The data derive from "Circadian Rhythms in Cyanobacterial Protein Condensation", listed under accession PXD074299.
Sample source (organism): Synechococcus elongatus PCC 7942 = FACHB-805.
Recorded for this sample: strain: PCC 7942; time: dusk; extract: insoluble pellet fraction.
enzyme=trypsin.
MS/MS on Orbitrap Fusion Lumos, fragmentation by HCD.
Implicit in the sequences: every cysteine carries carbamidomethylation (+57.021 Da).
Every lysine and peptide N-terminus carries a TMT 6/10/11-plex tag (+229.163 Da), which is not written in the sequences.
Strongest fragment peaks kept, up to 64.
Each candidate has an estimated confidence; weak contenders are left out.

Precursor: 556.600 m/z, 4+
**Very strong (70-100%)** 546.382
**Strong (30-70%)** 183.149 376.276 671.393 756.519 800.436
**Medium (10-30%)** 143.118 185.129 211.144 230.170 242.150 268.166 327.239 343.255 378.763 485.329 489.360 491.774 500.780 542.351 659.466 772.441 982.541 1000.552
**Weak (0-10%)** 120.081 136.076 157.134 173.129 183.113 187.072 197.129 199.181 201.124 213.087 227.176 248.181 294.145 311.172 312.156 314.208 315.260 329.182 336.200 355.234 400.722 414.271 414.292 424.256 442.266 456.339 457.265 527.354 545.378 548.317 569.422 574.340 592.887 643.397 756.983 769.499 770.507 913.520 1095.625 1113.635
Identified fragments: 376.276 is y1 +K, 489.360 is y2 +I, 546.382 is y3 +G, 659.466 is y4 +I, 756.519 is y5 +P, 378.763 is y5^2+, 343.255 is b1 +I, 414.292 is b2 +A, 485.329 is b3 +A, 542.351 is b4 +G, 671.393 is b5 +E, 800.436 is b6 +E, 913.520 is b7 +I, 1000.552 is b8 +S, 1113.635 is b9 +L, 982.541 is b8-18, 1095.625 is b9-18, 315.260 is a1, 643.397 is a5, 772.441 is a6, 157.134 is internal LA-28, 173.129 is internal IS-28, 183.113 is internal IS-18, 183.149 is internal IP-28, 185.129 is internal LA, 187.072 is internal GE, 199.181 is internal LL-28, 201.124 is internal IS, 211.144 is internal IP, 227.176 is internal LL, 242.150 is internal LAG, 268.166 is internal GIP, 314.208 is internal ISL, 355.234 is internal LLAG, 230.170 is whole tag
What it could be:
- IAAGEEISLLAGIPIGIK (confidence 99%)
Modified residues: only the fixed ones
Elemental formula: C97[13C]8H181N21[15N]2O28
Monoisotopic mass: 2222.3656 Da
Share of listed intensity explained: 82%
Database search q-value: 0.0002
Order taken from the database: L10-I13